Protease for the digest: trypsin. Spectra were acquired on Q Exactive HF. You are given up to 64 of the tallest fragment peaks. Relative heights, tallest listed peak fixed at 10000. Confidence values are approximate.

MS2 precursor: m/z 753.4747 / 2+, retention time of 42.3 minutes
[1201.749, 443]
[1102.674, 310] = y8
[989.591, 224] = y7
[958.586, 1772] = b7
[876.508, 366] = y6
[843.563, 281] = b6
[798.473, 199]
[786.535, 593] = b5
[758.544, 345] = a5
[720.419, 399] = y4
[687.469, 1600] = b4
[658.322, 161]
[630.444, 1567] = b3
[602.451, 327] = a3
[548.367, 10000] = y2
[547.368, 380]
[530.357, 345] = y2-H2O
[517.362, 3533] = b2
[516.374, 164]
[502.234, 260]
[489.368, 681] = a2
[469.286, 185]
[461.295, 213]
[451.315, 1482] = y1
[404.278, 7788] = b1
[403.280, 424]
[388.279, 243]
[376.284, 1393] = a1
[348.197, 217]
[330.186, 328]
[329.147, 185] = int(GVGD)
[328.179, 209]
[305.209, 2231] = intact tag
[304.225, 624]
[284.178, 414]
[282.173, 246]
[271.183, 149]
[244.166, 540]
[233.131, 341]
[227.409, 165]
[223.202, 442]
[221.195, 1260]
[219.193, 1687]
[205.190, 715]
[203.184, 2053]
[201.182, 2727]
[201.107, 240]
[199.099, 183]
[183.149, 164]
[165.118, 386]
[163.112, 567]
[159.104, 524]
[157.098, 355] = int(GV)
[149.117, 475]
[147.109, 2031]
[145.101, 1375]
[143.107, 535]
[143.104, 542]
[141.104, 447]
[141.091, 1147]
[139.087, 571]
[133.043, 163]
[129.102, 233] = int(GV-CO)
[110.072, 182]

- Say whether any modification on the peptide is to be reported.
  Yep: an iTRAQ 8-plex tag on the N-terminus and an iTRAQ 8-plex tag on K9.

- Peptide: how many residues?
  Residue count: 9.

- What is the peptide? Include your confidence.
  [iTRAQ8plex]-VLLGVGDPK[iTRAQ8plex]
ID confidence: 99%
Alternatives: none

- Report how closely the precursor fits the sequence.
  Calculated m/z: 753.4792; error: -6.0 ppm.

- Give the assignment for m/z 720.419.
  Assignment for m/z 720.419: y4, i.e. the last 4 residues (GDPK), charge 1+.

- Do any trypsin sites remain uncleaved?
  Missed cleavages: none.